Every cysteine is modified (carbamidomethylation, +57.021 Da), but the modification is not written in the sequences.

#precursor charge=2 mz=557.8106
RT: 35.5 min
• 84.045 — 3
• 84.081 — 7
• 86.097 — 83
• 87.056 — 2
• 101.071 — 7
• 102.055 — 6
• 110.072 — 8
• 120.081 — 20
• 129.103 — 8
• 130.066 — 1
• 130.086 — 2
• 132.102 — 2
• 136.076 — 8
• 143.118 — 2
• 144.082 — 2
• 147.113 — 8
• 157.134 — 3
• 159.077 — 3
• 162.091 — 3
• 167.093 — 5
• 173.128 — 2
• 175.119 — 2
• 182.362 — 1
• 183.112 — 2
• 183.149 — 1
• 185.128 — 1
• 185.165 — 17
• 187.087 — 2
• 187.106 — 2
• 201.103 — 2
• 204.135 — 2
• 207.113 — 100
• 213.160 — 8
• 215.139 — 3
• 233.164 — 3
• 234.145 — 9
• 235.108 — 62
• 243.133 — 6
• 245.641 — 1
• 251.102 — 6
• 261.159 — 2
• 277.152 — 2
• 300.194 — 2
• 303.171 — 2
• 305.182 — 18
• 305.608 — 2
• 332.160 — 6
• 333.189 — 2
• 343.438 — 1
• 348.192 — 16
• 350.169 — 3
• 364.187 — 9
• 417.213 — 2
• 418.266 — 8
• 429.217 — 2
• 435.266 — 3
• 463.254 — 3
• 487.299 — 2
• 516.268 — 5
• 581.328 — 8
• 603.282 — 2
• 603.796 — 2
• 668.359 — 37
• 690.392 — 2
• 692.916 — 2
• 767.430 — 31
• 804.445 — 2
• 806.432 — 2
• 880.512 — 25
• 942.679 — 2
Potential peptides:
- SFLVSYIASK [secure]
Modified residues: none | Calculated monoisotopic mass: 1113.6070 Da | Share of listed intensity explained: 83% | Bonds covered: 8 of 9 | Protein's organism: Homo sapiens | Stretches of unproven order: S1-F2
Assignments: 207.113 a2, 86.097 Imm-L/I, 235.108 b2, 668.359 y6, 767.430 y7, 880.512 y8, 120.081 Imm-F, 305.182 y3, 185.165 internal-LV-CO, 348.192 b3, 364.187 internal-SYI, 234.145 y2, 213.160 internal-LV, 129.103 y1-H2O, 418.266 y4, 136.076 Imm-Y, 581.328 y5, 147.113 y1, 84.081 Imm-K-NH3, 251.102 internal-SY, 332.160 internal-VSY-H2O, 233.164 internal-FL-CO, 463.254 internal-LVSY, 159.077 internal-AS, 350.169 internal-VSY, 157.134 internal-IA-CO, 261.159 internal-FL, 300.194 internal-LVS, 187.106 internal-VS, 277.152 internal-YI, 130.086 y1-NH3, 185.128 internal-IA

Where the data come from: The sample material stems from Homo sapiens. Sample details: run type: fraction series; strain: MHCC97H; material: cells; health: hepatocellular carcinoma; method: Q Exactive, data-dependent LC-MS/MS; fraction: fraction 17. Fragmented by HCD.